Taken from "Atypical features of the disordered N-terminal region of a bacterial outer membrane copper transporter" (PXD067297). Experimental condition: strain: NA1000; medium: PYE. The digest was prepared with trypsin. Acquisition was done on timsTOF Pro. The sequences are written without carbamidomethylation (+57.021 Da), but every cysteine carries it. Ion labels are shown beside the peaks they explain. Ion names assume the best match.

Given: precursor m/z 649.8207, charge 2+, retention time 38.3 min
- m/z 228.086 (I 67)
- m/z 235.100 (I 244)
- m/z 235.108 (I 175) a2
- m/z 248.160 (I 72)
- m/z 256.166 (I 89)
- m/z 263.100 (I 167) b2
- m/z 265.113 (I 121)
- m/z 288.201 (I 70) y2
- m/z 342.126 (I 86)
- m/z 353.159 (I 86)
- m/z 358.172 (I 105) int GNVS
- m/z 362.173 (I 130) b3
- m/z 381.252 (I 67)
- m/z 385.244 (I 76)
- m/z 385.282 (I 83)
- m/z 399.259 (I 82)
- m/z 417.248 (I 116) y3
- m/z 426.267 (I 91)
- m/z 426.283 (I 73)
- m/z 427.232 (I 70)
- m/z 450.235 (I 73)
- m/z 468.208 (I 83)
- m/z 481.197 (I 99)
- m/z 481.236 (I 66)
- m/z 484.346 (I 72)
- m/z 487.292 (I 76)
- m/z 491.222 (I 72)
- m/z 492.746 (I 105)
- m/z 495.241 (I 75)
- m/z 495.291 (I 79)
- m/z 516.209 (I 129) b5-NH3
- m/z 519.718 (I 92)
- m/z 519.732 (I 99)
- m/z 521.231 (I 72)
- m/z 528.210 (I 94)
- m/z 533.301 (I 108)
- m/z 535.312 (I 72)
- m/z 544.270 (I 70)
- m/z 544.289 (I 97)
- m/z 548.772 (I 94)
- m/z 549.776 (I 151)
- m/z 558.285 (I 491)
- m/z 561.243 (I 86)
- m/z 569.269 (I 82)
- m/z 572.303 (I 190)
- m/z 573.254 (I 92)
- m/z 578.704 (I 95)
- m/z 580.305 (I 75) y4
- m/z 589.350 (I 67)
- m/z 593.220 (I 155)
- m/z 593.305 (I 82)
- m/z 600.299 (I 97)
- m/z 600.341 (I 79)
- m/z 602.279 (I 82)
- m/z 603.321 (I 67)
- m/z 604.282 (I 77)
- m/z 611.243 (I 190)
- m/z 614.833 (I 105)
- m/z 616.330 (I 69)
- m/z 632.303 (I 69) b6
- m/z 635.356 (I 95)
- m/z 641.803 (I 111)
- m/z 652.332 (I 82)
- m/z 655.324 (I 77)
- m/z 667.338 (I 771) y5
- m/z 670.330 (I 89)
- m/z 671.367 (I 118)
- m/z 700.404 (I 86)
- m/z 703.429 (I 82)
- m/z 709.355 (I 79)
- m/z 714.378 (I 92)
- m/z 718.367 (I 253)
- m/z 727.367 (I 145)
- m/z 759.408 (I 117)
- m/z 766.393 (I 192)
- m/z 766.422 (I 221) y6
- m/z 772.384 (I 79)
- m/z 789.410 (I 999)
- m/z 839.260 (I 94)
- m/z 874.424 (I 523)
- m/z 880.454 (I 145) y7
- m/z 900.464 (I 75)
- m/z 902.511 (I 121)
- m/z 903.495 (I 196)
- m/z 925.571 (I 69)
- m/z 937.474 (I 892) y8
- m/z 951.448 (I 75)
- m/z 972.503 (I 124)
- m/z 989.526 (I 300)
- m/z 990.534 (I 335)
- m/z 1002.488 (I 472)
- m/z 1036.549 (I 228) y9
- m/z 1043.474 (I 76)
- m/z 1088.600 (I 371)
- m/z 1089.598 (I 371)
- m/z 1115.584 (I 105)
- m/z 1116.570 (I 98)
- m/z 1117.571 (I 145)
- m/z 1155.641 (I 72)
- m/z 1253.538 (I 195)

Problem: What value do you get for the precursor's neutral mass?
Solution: 1297.627 Da; that is (m/z − 1.00728) times 2.

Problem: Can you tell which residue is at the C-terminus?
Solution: R, that is, arginine.

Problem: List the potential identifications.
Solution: DFVGNVSYELR (99%)